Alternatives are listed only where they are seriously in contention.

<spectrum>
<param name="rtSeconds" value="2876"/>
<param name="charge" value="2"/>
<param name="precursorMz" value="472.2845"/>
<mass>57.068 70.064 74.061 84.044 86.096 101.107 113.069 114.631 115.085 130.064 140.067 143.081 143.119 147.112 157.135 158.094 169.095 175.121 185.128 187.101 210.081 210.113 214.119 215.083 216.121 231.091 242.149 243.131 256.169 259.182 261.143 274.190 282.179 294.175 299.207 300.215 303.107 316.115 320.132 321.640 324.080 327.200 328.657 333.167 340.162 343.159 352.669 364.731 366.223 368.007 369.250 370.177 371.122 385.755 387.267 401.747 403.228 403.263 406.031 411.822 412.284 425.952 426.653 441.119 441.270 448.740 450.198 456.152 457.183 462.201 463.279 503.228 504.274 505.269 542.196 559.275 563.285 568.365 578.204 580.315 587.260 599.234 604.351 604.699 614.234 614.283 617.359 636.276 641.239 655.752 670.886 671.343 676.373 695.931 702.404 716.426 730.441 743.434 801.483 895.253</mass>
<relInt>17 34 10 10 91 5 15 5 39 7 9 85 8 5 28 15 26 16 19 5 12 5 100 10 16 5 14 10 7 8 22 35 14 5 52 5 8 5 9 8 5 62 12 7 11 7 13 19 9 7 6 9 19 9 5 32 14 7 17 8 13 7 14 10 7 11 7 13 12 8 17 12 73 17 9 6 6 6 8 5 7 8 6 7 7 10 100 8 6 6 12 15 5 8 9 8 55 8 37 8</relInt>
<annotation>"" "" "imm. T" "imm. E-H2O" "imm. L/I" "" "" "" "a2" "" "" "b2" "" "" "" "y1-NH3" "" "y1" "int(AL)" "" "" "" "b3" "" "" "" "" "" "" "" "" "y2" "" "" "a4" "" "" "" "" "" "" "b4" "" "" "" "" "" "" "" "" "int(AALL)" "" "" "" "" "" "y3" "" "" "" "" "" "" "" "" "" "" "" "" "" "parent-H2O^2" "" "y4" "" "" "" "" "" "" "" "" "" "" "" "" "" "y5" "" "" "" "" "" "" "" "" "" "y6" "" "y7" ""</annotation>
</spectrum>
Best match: AAALLTEVR
Chance of being right: 0.99
Alternative assignments: n/a
Theoretical neutral mass: 942.5498 Da | Matched intensity: 50% | Neutral mass: 942.554 Da

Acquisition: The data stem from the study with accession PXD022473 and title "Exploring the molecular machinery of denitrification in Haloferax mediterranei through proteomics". The sample is from Haloferax mediterranei ATCC 33500. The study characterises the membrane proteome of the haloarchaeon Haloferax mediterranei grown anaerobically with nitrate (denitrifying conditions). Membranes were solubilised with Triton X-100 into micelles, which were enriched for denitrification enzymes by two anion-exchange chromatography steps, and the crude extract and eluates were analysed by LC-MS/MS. Sample details: strain: R-4 (ATCC 33500); material: membrane fraction (detergent micelles); genotype: wild type; treatment: anaerobic with 50 mM nitrate (denitrifying); time: 6 days anaerobic incubation; medium: 20% salt water with 0.5% yeast extract; extract: Triton X-100 solubilised membrane proteins; method: reversed-phase peptide LC, positive ESI QTOF, Auto MS/MS. Proteins were subjected to digestion with trypsin. Acquired with CID fragmentation.